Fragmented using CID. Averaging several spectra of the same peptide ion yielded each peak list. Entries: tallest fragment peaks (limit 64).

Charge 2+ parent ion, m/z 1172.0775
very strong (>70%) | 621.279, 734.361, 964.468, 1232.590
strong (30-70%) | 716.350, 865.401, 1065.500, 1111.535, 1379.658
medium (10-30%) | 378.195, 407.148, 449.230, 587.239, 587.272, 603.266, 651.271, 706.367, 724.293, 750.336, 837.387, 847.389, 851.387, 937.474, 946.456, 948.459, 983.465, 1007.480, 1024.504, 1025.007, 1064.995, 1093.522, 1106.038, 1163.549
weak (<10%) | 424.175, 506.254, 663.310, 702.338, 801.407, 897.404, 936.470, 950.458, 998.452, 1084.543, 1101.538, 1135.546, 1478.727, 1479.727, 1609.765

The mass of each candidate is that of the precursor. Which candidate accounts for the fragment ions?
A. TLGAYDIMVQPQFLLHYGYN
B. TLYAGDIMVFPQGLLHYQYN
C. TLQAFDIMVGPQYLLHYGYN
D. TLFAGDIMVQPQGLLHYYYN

Selected: B, TLYAGDIMVFPQGLLHYQYN. Compare the matched b and y ions: 11 for A, 22 for B, 3 for C and 4 for D.

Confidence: 99%
Explained peaks: 734.361 b7, 964.468 b9, 1232.590 y10, 621.279 b6, 865.401 b8, 1111.535 b10, 1379.658 y11, 716.350 b7-H2O, 1065.500 y18^2+ iso1, 378.195 b3, 724.293 y5, 706.367 a7, 946.456 b9-H2O, 847.389 b8-H2O, 1064.995 y18^2+, 603.266 b6-H2O, 1007.480 y8, 1106.038 b19^2+, 1025.007 b18^2+ iso1, 407.148 y3-NH3, 1163.549 precursor-NH3^2+, 1093.522 b10-H2O, 449.230 b4, 983.465 y17^2+, 1024.504 b18^2+, 587.239 y4, 937.474 a9 iso1, 936.470 a9, 1479.727 y12 iso1, 1478.727 y12, 506.254 b5, 424.175 y3, 1609.765 y13, 950.458 y7, 1135.546 y9